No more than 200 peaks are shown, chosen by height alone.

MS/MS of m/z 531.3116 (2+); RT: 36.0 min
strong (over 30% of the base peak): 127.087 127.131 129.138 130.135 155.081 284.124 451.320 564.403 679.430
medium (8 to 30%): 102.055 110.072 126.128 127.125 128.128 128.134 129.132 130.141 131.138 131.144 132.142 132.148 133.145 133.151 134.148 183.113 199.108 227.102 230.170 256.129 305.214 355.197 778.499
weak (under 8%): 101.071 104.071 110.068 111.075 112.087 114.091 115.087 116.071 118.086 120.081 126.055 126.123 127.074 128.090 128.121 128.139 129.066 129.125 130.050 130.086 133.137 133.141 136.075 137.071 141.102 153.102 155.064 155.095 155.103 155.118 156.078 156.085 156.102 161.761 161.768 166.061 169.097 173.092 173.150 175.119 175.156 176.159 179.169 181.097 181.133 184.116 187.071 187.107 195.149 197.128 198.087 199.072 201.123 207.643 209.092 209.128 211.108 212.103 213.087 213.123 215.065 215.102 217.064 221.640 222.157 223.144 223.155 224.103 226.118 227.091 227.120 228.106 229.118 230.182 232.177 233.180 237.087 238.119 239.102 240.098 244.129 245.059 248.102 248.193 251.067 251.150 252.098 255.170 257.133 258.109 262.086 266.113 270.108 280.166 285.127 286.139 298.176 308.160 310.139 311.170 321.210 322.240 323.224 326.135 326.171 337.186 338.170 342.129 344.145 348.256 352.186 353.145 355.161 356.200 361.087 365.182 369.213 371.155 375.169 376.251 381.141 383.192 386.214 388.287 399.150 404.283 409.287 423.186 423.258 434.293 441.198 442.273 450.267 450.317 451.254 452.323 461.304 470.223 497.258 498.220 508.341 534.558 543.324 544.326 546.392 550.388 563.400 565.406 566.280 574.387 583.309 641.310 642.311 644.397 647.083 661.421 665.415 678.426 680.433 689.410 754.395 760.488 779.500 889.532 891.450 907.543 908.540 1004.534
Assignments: 451.320 y1 +K[TMTpro], 564.403 y2 +I, 679.430 y3 +D, 778.499 y4 +V, 907.543 y5 +E, 155.081 b2 +GP, 284.124 b3 +E, 383.192 b4 +V, 498.220 b5 +D, 434.293 y1-17, 546.392 y2-18, 661.421 y3-18, 760.488 y4-18, 889.532 y5-18, 137.071 b2-18, 266.113 b3-18, 365.182 b4-18, 256.129 a3, 355.197 a4, 470.223 a5, 187.107 internal VD-28, 199.108 internal PE-28, 201.123 internal EV-28, 209.092 internal PE-18, 211.108 internal EV-18, 215.102 internal VD, 227.102 internal PE, 229.118 internal EV, 308.160 internal PEV-18, 326.135 internal EVD-18, 326.171 internal PEV, 344.145 internal EVD, 441.198 internal PEVD, 102.055 imm(E), 305.214 cleaved tag, 126.123 reporter, 126.128 reporter, 127.125 reporter, 127.131 reporter, 128.121 reporter, 128.128 reporter, 128.134 reporter, 128.139 reporter, 129.125 reporter, 129.132 reporter, 129.138 reporter, 130.135 reporter, 130.141 reporter, 131.138 reporter, 131.144 reporter, 132.142 reporter, 132.148 reporter, 133.137 reporter, 133.141 reporter, 133.145 reporter, 133.151 reporter, 134.148 reporter, 228.106 internal PE isotope, 257.133 a3 isotope, 285.127 b3 isotope, 356.200 a4 isotope, 452.323 y1 isotope, 565.406 y2 isotope, 680.433 y3 isotope, 779.500 y4 isotope, 908.540 y5 isotope
Peptide matches:
  GPEVDIK[TMTpro] - 45%
  GPEVDLK[TMTpro] - 45%
Mass alone cannot separate the I and L versions.
Observed mass: 1060.609 Da

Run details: The sample derives from Homo sapiens. Conditions of this sample: strain: PC3; fraction: 18. Enzymatic digestion was performed using trypsin. Which instrument and fragmentation? Q Exactive and HCD.